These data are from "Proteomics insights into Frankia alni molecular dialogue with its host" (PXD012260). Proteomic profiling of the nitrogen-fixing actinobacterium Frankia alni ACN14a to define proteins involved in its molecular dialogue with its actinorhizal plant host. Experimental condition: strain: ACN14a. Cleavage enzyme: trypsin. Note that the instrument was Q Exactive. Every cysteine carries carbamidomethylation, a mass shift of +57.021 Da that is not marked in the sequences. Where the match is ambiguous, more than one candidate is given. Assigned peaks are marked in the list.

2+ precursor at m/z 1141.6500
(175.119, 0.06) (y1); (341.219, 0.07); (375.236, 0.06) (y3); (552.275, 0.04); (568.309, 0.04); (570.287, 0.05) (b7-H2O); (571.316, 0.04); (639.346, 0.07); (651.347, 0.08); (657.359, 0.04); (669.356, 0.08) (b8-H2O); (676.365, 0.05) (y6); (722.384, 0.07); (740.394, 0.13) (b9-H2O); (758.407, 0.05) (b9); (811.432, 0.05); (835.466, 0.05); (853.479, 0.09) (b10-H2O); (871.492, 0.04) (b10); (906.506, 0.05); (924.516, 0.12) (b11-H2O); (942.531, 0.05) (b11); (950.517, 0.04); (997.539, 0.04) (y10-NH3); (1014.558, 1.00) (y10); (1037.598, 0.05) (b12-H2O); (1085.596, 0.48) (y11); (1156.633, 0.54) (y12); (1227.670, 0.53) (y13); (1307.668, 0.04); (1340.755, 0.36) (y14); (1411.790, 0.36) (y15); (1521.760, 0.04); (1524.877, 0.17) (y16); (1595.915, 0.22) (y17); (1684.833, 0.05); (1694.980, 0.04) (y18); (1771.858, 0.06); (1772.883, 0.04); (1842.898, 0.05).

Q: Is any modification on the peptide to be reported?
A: Modifications to report: none.

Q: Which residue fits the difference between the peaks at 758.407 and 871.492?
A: The difference is 113.085, which corresponds to leucine or isoleucine (L/I), residue mass 113.084.

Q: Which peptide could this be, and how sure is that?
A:
- TLAGTGSVALALAAAPGAITAESLR, 90%

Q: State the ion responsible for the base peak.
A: The signal at m/z 1014.558 corresponds to y10, namely the last 10 residues (PGAITAESLR), charge 1+.